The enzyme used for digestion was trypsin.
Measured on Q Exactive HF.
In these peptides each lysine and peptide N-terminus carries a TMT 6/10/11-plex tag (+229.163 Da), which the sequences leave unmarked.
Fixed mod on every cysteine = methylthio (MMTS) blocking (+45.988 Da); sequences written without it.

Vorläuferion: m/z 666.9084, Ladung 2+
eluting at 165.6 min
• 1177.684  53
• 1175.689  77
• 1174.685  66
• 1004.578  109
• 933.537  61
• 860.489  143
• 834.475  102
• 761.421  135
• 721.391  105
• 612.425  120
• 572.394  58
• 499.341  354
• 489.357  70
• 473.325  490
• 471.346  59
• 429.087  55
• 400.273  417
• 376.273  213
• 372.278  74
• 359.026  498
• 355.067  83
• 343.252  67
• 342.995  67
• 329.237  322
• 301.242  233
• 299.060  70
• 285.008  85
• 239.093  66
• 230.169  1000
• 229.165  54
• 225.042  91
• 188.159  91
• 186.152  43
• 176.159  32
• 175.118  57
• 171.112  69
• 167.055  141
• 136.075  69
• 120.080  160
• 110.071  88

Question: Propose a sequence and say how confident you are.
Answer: VAVLCVPK [99%]

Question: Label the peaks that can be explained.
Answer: y1 +K at 376.273, y2 +P at 473.325, y3 +V at 572.394, y4 +C at 721.391, y5 +L at 834.475, y6 +V at 933.537, y7 +A at 1004.578, b1 +V at 329.237, b2 +A at 400.273, b3 +V at 499.341, b4 +L at 612.425, b5 +C at 761.421, b6 +V at 860.489, a1 at 301.242, a2 at 372.278, a3 at 471.346, int AV at 171.112, cleaved tag at 230.169

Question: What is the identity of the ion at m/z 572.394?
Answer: The signal at m/z 572.394 corresponds to y3, namely the last 3 residues (VPK), charge 1+.

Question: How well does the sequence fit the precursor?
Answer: The calculated m/z comes out at 666.9110, for an error of -3.9 ppm.